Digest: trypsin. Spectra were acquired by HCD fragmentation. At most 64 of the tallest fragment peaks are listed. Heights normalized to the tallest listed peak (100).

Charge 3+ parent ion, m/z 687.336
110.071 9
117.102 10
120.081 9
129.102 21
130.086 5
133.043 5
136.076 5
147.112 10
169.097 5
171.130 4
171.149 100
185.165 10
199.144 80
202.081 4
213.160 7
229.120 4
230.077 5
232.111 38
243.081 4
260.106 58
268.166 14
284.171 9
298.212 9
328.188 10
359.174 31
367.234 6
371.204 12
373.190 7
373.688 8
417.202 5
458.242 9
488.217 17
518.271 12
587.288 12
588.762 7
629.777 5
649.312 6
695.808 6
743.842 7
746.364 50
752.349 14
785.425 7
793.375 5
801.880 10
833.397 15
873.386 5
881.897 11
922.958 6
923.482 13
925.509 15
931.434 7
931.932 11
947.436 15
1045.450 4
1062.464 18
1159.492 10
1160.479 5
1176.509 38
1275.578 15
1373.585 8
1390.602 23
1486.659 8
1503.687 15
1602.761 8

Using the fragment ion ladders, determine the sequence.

A neutral mass of 2058.986 Da follows from the precursor at m/z 687.336 with charge 3+.

y ions, from the C-terminus, starting at water plus a proton (19.018):
y1 147.112: +128.094 = K
y2 284.171: +137.059 = H
y3 371.204: +87.033 = S
y4 518.271: +147.067 = F
y5 649.312: +131.041 = M
y6 746.364: +97.052 = P
y7 833.397: +87.033 = S
y8 947.436: +114.039 = N
y9 1062.464: +115.028 = D
y10 1176.509: +114.045 = N
y11 1275.578: +99.069 = V
y12 1390.602: +115.024 = D
y13 1503.687: +113.085 = L/I
y14 1602.761: +99.074 = V
Subtracting the last y ion from MH+: 457.23 = a gap (residues unknown)

b ladder (N-terminus first), start = proton (1.007):
b2 199.144: +198.137 = a gap consistent with V + V
b3 298.212: +99.068 = V
b4 458.242: +160.030 = C(+57.02)
b? 785.425: +327.183 = a gap (residues unknown)

From these steps alone: <gap 198.137>VC[+57.0215]VLDVNDNSPMFSHK. I and L are not distinguished.

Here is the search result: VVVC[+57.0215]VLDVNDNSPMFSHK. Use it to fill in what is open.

198.137 = VV (calculated 198.137)
The whole peptide comes to 2058.987 Da, against 2058.986 measured.

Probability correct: 99%
Ion assignments: 110.071 is Imm-H; 120.081 is Imm-F; 129.102 is y1-H2O; 130.086 is y1-NH3; 133.043 is Imm-C(cam); 147.112 is y1; 171.149 is a2; 185.165 is int(VL-CO); 199.144 is b2; 202.081 is int(NS); 213.160 is int(VL); 230.077 is int(ND); 232.111 is int(VC[+57.0215]-CO); 260.106 is int(VC[+57.0215]); 284.171 is y2; 298.212 is b3; 328.188 is int(VLD); 359.174 is int(VVC[+57.0215]); 371.204 is y3; 373.190 is int(C[+57.0215]VL); 373.688 is y6^2+; 417.202 is y7^2+; 458.242 is b4; 488.217 is int(C[+57.0215]VLD); 518.271 is y4; 588.762 is y10^2+; 629.777 is y11-NH3^2+; 649.312 is y5; 695.808 is y12^2+; 746.364 is y6; 752.349 is y13^2+; 785.425 is b7; 793.375 is y14-NH3^2+; 801.880 is y14^2+; 833.397 is y7; 873.386 is y15-NH3^2+; 881.897 is y15^2+; 931.434 is y16^2+; 931.932 is y16^2+ M+1; 947.436 is y8; 1062.464 is y9; 1159.492 is y10-NH3; 1176.509 is y10; 1275.578 is y11; 1373.585 is y12-NH3; 1390.602 is y12; 1486.659 is y13-NH3; 1503.687 is y13; 1602.761 is y14